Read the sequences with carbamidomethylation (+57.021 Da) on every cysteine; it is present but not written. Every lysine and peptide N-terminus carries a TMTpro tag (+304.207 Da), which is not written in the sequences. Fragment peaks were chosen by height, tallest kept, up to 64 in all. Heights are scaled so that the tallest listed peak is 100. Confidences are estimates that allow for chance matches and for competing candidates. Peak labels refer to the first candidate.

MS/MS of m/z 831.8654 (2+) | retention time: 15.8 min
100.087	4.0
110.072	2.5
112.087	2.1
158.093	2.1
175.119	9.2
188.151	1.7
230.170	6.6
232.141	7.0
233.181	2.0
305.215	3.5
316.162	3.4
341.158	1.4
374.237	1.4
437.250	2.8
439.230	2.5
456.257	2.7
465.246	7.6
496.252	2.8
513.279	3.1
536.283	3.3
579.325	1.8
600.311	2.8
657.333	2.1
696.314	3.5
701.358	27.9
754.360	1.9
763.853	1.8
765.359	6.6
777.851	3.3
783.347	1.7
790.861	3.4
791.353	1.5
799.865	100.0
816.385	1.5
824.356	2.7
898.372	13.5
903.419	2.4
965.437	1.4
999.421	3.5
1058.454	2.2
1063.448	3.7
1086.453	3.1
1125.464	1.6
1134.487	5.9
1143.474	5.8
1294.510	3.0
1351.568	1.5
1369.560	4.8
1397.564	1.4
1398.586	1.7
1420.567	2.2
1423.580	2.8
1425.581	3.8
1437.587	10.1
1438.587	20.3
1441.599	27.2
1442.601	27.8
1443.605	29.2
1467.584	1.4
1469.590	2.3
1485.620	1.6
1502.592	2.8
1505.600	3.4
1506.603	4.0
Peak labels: 175.119: y1 +R; 765.359: y7; 465.246: b1 +C; 536.283: b2 +A; 696.314: b3 +C; 783.347: b4 +S; 898.372: b5 +D; 999.421: b6 +T; 1086.453: b7 +S; 1143.474: b8 +G; 158.093: y1-NH3; 456.257: y4-CH4SO; 513.279: y5-CH4SO; 600.311: y6-CH4SO; 701.358: y7-CH4SO; 816.385: y8-CH4SO; 903.419: y9-CH4SO; 1063.448: y10-CH4SO; 1134.487: y11-CH4SO; 1125.464: b8-H2O; 437.250: a1; 1058.454: a7; 799.865: precursor-CH4SO²⁺; 112.087: imm R-NH3; 305.215: intact tag
Proposed peptides: {"CACSDTSGPTM(+15.99)R": "high"}
Modifications: oxidation on M11
Calculated monoisotopic mass: 1661.7132 Da
Matched intensity: 52%
Bond coverage: 9 of 11
Protein match: Nuclear pore complex protein Nup205 (NUP205, Q92621)
Protein positions: 1071-1082
Residues whose order the peaks leave open: P9-M11

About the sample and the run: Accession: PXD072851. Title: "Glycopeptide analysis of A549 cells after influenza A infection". The proteins had been digested by trypsin. Note that fragmentation was by HCD.